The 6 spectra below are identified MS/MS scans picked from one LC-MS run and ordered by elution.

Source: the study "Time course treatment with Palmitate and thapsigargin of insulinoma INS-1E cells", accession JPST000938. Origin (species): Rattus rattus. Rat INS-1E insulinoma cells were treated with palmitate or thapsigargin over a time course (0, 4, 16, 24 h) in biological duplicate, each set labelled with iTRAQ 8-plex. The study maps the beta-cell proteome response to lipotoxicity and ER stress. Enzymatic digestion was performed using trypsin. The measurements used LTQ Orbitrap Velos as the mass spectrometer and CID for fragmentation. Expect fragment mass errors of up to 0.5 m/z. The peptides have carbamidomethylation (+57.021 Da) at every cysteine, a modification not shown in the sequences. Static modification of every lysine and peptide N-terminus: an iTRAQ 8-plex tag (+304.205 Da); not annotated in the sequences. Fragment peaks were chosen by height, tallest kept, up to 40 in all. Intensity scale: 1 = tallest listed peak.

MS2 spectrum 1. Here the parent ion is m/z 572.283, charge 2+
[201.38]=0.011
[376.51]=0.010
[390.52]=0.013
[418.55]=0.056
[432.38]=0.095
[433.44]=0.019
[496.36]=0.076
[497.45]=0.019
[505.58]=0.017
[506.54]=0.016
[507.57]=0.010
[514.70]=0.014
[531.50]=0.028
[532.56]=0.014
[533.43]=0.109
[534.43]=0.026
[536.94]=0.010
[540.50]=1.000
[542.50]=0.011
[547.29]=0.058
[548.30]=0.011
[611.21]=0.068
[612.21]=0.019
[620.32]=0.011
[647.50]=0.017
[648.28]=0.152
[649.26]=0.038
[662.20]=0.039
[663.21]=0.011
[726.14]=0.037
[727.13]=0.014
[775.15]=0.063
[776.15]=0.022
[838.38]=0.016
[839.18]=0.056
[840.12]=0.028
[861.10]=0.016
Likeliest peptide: IDDM(+15.99)SSR
Estimated probability: 0.95
Peak assignments:
[201.38]=0.011 "unassigned"
[376.51]=0.010 "unassigned"
[390.52]=0.013 "unassigned"
[418.55]=0.056 "b_1"
[432.38]=0.095 "unassigned"
[433.44]=0.019 "unassigned"
[496.36]=0.076 "y_4"
[497.45]=0.019 "y_4+i"
[505.58]=0.017 "unassigned"
[506.54]=0.016 "unassigned"
[507.57]=0.010 "unassigned"
[514.70]=0.014 "unassigned"
[531.50]=0.028 "unassigned"
[532.56]=0.014 "unassigned"
[533.43]=0.109 "b_2"
[534.43]=0.026 "b_2+i"
[536.94]=0.010 "unassigned"
[540.50]=1.000 "unassigned"
[542.50]=0.011 "unassigned"
[547.29]=0.058 "unassigned"
[548.30]=0.011 "unassigned"
[611.21]=0.068 "y_5"
[612.21]=0.019 "y_5+i"
[620.32]=0.011 "unassigned"
[647.50]=0.017 "unassigned"
[648.28]=0.152 "b_3"
[649.26]=0.038 "b_3+i"
[662.20]=0.039 "unassigned"
[663.21]=0.011 "unassigned"
[726.14]=0.037 "y_6"
[727.13]=0.014 "y_6+i"
[775.15]=0.063 "unassigned"
[776.15]=0.022 "unassigned"
[838.38]=0.016 "unassigned"
[839.18]=0.056 "unassigned"
[840.12]=0.028 "unassigned"
[861.10]=0.016 "unassigned"

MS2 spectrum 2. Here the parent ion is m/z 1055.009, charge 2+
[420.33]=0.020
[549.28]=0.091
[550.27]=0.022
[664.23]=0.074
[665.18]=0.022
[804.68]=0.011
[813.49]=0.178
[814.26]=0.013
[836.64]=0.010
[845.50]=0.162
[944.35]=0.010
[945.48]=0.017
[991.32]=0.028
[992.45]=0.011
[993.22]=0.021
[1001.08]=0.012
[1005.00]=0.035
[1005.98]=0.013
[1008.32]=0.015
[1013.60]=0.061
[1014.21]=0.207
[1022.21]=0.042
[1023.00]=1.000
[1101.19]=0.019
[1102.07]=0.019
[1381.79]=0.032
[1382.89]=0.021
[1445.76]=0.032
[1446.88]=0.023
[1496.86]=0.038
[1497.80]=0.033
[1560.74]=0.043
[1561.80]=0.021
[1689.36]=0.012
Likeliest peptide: DGM(+15.99)ERVPQPDDSTSVR
Estimated probability: 0.90
Peak assignments:
[420.33]=0.020 "b_1"
[549.28]=0.091 "y_5"
[550.27]=0.022 "y_5+i"
[664.23]=0.074 "y_6"
[665.18]=0.022 "y_6+i"
[804.68]=0.011 "unassigned"
[813.49]=0.178 "unassigned"
[814.26]=0.013 "unassigned"
[836.64]=0.010 "unassigned"
[845.50]=0.162 "y_15²⁺"
[944.35]=0.010 "unassigned"
[945.48]=0.017 "unassigned"
[991.32]=0.028 "b_6-NH3"
[992.45]=0.011 "b_6-NH3+i"
[993.22]=0.021 "unassigned"
[1001.08]=0.012 "unassigned"
[1005.00]=0.035 "unassigned"
[1005.98]=0.013 "unassigned"
[1008.32]=0.015 "unassigned"
[1013.60]=0.061 "unassigned"
[1014.21]=0.207 "unassigned"
[1022.21]=0.042 "unassigned"
[1023.00]=1.000 "unassigned"
[1101.19]=0.019 "unassigned"
[1102.07]=0.019 "unassigned"
[1381.79]=0.032 "unassigned"
[1382.89]=0.021 "unassigned"
[1445.76]=0.032 "b_10"
[1446.88]=0.023 "b_10+i"
[1496.86]=0.038 "unassigned"
[1497.80]=0.033 "unassigned"
[1560.74]=0.043 "b_11"
[1561.80]=0.021 "b_11+i"
[1689.36]=0.012 "unassigned"

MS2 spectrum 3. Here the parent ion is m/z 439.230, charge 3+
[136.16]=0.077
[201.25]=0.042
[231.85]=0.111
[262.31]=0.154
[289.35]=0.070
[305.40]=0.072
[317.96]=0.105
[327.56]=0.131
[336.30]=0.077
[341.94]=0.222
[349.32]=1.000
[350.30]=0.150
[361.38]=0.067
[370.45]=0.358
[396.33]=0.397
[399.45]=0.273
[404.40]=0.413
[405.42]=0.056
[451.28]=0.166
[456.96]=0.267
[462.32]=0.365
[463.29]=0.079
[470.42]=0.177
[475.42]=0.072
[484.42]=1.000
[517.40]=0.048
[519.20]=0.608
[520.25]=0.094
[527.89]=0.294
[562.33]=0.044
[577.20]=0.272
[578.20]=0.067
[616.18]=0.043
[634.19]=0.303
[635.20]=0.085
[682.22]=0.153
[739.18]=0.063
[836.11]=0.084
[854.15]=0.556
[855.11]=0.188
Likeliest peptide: VDYGDISSR
Estimated probability: 0.99
Peak assignments:
[136.16]=0.077 "immonium Y"
[201.25]=0.042 "unassigned"
[231.85]=0.111 "y_4²⁺"
[262.31]=0.154 "y_2"
[289.35]=0.070 "y_5²⁺"
[305.40]=0.072 "unassigned"
[317.96]=0.105 "y_6²⁺"
[327.56]=0.131 "unassigned"
[336.30]=0.077 "unassigned"
[341.94]=0.222 "unassigned"
[349.32]=1.000 "y_3"
[350.30]=0.150 "y_3+i"
[361.38]=0.067 "b_4-H2O²⁺"
[370.45]=0.358 "b_4²⁺"
[396.33]=0.397 "unassigned"
[399.45]=0.273 "y_7²⁺"
[404.40]=0.413 "b_1"
[405.42]=0.056 "b_1+i"
[451.28]=0.166 "unassigned"
[456.96]=0.267 "y_8²⁺"
[462.32]=0.365 "y_4"
[463.29]=0.079 "y_4+i"
[470.42]=0.177 "unassigned"
[475.42]=0.072 "b_6-H2O²⁺"
[484.42]=1.000 "b_6²⁺"
[517.40]=0.048 "unassigned"
[519.20]=0.608 "b_2"
[520.25]=0.094 "b_2+i"
[527.89]=0.294 "b_7²⁺"
[562.33]=0.044 "b_8-H2O²⁺"
[577.20]=0.272 "y_5"
[578.20]=0.067 "y_5+i"
[616.18]=0.043 "y_6-H2O"
[634.19]=0.303 "y_6"
[635.20]=0.085 "y_6+i"
[682.22]=0.153 "b_3"
[739.18]=0.063 "b_4"
[836.11]=0.084 "unassigned"
[854.15]=0.556 "b_5"
[855.11]=0.188 "b_5+i"

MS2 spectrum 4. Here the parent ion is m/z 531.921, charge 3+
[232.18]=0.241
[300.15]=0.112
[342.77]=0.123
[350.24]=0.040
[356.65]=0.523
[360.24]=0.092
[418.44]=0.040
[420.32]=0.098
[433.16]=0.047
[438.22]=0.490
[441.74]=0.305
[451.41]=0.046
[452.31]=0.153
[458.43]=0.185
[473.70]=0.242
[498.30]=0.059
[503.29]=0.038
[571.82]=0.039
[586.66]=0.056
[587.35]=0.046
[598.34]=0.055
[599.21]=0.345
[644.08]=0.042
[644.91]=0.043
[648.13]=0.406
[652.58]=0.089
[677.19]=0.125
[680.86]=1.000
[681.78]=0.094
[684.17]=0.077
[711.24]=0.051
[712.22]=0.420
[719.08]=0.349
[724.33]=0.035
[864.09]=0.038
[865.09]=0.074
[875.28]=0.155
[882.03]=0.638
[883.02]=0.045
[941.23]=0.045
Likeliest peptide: M(+15.99)FLYADNEDR
Estimated probability: 0.99
Peak assignments:
[232.18]=0.241 "unassigned"
[300.15]=0.112 "b_2²⁺"
[342.77]=0.123 "unassigned"
[350.24]=0.040 "unassigned"
[356.65]=0.523 "b_3²⁺"
[360.24]=0.092 "y_6²⁺"
[418.44]=0.040 "unassigned"
[420.32]=0.098 "unassigned"
[433.16]=0.047 "unassigned"
[438.22]=0.490 "b_4²⁺"
[441.74]=0.305 "y_7²⁺"
[451.41]=0.046 "unassigned"
[452.31]=0.153 "b_1"
[458.43]=0.185 "unassigned"
[473.70]=0.242 "b_5²⁺"
[498.30]=0.059 "y_8²⁺"
[503.29]=0.038 "unassigned"
[571.82]=0.039 "y_9²⁺"
[586.66]=0.056 "unassigned"
[587.35]=0.046 "unassigned"
[598.34]=0.055 "unassigned"
[599.21]=0.345 "b_2"
[644.08]=0.042 "unassigned"
[644.91]=0.043 "unassigned"
[648.13]=0.406 "y_5"
[652.58]=0.089 "b_8²⁺"
[677.19]=0.125 "unassigned"
[680.86]=1.000 "unassigned"
[681.78]=0.094 "unassigned"
[684.17]=0.077 "a_3"
[711.24]=0.051 "unassigned"
[712.22]=0.420 "b_3"
[719.08]=0.349 "y_6"
[724.33]=0.035 "unassigned"
[864.09]=0.038 "unassigned"
[865.09]=0.074 "unassigned"
[875.28]=0.155 "b_4"
[882.03]=0.638 "y_7"
[883.02]=0.045 "y_7+i"
[941.23]=0.045 "unassigned"

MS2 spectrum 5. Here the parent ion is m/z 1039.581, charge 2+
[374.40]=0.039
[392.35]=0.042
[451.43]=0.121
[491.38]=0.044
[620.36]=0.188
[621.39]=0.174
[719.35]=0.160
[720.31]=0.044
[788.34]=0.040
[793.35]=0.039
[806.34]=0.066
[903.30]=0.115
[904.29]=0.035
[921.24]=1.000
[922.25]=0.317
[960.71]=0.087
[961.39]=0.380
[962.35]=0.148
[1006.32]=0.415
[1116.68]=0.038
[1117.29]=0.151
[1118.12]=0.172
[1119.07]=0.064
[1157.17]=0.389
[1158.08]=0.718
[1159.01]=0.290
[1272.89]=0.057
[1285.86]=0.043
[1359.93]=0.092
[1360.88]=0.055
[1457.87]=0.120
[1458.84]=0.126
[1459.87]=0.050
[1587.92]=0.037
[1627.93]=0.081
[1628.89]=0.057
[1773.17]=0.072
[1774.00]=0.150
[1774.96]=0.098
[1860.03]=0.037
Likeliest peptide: SVEVSDPVPAGDAVK
Estimated probability: 0.99
Peak assignments:
[374.40]=0.039 "unassigned"
[392.35]=0.042 "b_1"
[451.43]=0.121 "y_1"
[491.38]=0.044 "b_2"
[620.36]=0.188 "b_3"
[621.39]=0.174 "unassigned"
[719.35]=0.160 "b_4"
[720.31]=0.044 "b_4+i"
[788.34]=0.040 "b_5-H2O"
[793.35]=0.039 "y_5"
[806.34]=0.066 "b_5"
[903.30]=0.115 "b_6-H2O"
[904.29]=0.035 "b_6-H2O+i"
[921.24]=1.000 "b_6"
[922.25]=0.317 "b_6+i"
[960.71]=0.087 "unassigned"
[961.39]=0.380 "y_7"
[962.35]=0.148 "y_7+i"
[1006.32]=0.415 "unassigned"
[1116.68]=0.038 "unassigned"
[1117.29]=0.151 "unassigned"
[1118.12]=0.172 "unassigned"
[1119.07]=0.064 "unassigned"
[1157.17]=0.389 "unassigned"
[1158.08]=0.718 "y_9"
[1159.01]=0.290 "y_9+i"
[1272.89]=0.057 "y_10"
[1285.86]=0.043 "b_10"
[1359.93]=0.092 "y_11"
[1360.88]=0.055 "y_11+i"
[1457.87]=0.120 "b_12"
[1458.84]=0.126 "y_12"
[1459.87]=0.050 "y_12+i"
[1587.92]=0.037 "y_13"
[1627.93]=0.081 "b_14"
[1628.89]=0.057 "b_14+i"
[1773.17]=0.072 "unassigned"
[1774.00]=0.150 "unassigned"
[1774.96]=0.098 "unassigned"
[1860.03]=0.037 "unassigned"

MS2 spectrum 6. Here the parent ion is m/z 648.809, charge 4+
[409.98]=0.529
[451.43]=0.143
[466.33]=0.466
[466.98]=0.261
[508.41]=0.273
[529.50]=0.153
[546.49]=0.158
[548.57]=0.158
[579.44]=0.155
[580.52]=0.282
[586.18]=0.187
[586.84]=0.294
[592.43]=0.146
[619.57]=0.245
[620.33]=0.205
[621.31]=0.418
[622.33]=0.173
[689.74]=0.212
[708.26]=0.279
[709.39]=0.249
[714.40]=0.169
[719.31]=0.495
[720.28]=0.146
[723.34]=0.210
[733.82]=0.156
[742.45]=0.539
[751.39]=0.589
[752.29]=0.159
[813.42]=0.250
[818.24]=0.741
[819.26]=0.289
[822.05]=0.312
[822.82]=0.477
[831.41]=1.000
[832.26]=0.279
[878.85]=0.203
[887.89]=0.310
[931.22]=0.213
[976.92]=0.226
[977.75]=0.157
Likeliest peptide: DAEVVLCGGTESM(+15.99)SQSPYSVR
Estimated probability: 0.90
Peak assignments:
[409.98]=0.529 "unassigned"
[451.43]=0.143 "unassigned"
[466.33]=0.466 "unassigned"
[466.98]=0.261 "unassigned"
[508.41]=0.273 "unassigned"
[529.50]=0.153 "unassigned"
[546.49]=0.158 "unassigned"
[548.57]=0.158 "unassigned"
[579.44]=0.155 "y_10²⁺"
[580.52]=0.282 "unassigned"
[586.18]=0.187 "unassigned"
[586.84]=0.294 "unassigned"
[592.43]=0.146 "unassigned"
[619.57]=0.245 "unassigned"
[620.33]=0.205 "unassigned"
[621.31]=0.418 "y_5"
[622.33]=0.173 "y_5+i"
[689.74]=0.212 "unassigned"
[708.26]=0.279 "y_6"
[709.39]=0.249 "unassigned"
[714.40]=0.169 "unassigned"
[719.31]=0.495 "b_4"
[720.28]=0.146 "b_4+i"
[723.34]=0.210 "unassigned"
[733.82]=0.156 "unassigned"
[742.45]=0.539 "unassigned"
[751.39]=0.589 "y_14²⁺"
[752.29]=0.159 "unassigned"
[813.42]=0.250 "unassigned"
[818.24]=0.741 "b_5"
[819.26]=0.289 "b_5+i"
[822.05]=0.312 "unassigned"
[822.82]=0.477 "unassigned"
[831.41]=1.000 "y_15²⁺"
[832.26]=0.279 "unassigned"
[878.85]=0.203 "b_14²⁺ or y_16-H2O²⁺"
[887.89]=0.310 "y_16²⁺"
[931.22]=0.213 "unassigned"
[976.92]=0.226 "unassigned"
[977.75]=0.157 "unassigned"